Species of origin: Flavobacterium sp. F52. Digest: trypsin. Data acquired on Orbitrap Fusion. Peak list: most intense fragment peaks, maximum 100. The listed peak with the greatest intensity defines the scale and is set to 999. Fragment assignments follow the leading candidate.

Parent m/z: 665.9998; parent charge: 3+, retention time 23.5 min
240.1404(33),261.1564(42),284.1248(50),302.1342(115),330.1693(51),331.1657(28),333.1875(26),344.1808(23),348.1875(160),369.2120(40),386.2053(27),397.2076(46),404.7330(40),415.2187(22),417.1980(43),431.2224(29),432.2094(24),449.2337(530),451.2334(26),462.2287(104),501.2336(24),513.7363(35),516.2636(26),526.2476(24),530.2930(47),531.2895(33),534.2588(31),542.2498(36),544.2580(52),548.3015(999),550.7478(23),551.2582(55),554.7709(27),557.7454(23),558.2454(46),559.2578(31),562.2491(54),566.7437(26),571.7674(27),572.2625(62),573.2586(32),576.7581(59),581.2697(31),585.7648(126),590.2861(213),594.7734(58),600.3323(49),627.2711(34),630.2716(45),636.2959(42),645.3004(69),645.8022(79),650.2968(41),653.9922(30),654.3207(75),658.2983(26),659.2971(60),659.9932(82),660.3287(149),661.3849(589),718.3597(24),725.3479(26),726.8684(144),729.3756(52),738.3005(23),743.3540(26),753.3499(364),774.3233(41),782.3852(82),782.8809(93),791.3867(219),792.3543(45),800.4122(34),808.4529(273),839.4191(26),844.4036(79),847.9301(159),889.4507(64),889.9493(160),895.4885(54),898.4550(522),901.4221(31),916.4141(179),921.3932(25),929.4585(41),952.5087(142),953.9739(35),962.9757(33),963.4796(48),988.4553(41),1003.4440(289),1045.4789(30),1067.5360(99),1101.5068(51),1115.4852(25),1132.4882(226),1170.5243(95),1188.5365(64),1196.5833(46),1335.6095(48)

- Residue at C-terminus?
  The residue is lysine (K).

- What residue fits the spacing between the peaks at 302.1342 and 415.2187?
  A gap of 113.0845 fits leucine or isoleucine (L/I), residue mass 113.0841.

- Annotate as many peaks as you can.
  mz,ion
261.1564,y(2) +NK
348.1875,y(3) +S
449.2337,y(4) +T
548.3015,y(5) +V
661.3849,y(6) +I
808.4529,y(7) +F
404.7330,y(7)^2
791.3867,y(14)^2
847.9301,y(15)^2 +I
898.4550,y(16)^2 +T
962.9757,y(17)^2 +E
302.1342,b(3) +AET
415.2187,b(4) +I
544.2580,b(10)^2
1188.5365,b(11) +T
594.7734,b(11)^2
1335.6095,b(12) +F
331.1657,y(3)-17
431.2224,y(4)-18
432.2094,y(4)-17
530.2930,y(5)-18
782.3852,y(14)-18^2
782.8809,y(14)-17^2
839.4191,y(15)-17^2
889.4507,y(16)-18^2
889.9493,y(16)-17^2
953.9739,y(17)-18^2
284.1248,b(3)-18
397.2076,b(4)-18
1170.5243,b(11)-18
585.7648,b(11)-18^2
659.2971,b(12)-18^2
659.9932,precursor-18^3
660.3287,precursor-17^3
344.1808,ETI internal
386.2053,KQE internal
501.2336,DKQE internal
963.4796,y(17)^2 13C

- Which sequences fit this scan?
  - AETIDKQEDGTFIVTSNK | 99%
Likely interfering peptide: SLESYYQETGR [z=2] - y(3) 333.1875, b(4) 417.1980, y(4) 462.2287, y(5) 590.2861, y(6) 753.3499, y(7) 916.4141, y(8) 1003.4440, y(9) 1132.4882